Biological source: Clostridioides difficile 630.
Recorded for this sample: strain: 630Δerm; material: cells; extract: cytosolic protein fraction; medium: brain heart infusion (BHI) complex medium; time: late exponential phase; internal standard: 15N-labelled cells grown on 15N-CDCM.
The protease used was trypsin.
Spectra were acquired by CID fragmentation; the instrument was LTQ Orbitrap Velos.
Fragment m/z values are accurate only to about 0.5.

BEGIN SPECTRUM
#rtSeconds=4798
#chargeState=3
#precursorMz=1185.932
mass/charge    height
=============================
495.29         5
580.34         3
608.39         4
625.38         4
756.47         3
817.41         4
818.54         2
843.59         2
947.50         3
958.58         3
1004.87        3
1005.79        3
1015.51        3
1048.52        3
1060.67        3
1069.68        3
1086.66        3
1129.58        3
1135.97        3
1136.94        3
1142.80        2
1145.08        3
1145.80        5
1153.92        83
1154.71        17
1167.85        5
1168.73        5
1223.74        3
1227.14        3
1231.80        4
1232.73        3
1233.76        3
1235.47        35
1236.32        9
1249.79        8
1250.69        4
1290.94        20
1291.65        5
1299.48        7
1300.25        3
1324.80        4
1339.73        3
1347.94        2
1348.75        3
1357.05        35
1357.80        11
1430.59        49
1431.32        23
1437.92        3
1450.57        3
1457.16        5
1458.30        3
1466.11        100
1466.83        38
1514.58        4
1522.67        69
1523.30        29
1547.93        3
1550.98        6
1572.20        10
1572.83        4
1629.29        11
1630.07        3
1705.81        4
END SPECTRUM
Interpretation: GLGANVIAFDQYPNSDLN[Deamidated]DILTYKDSLEDLLK (85%)
Chemical formula: C159H247N37O55
Share of listed intensity explained: 66%
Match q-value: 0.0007
Observed mass: 3554.774 Da
Interpreted peaks: 817.41 is y_7, 1060.67 is y_9, 1223.74 is y_10, 1324.80 is y_11, 1437.92 is y_12, 1550.98 is y_13, 947.50 is y_16^2, 1153.92 is y_20^2, 1235.47 is y_21^2, 1357.05 is y_23^2, 1430.59 is y_24^2, 1466.11 is y_25^2, 1522.67 is y_26^2, 1572.20 is y_27^2, 1629.29 is y_28^2, 625.38 is b_7, 843.59 is b_9, 958.58 is b_10, 1249.79 is b_12, 1547.93 is b_15, 495.29 is b_6-NH3, 608.39 is b_7-NH3, 1290.94 is y_22-H2O^2 or y_22-NH3^2, 818.54 is y_7 isotope, 1250.69 is b_12 isotope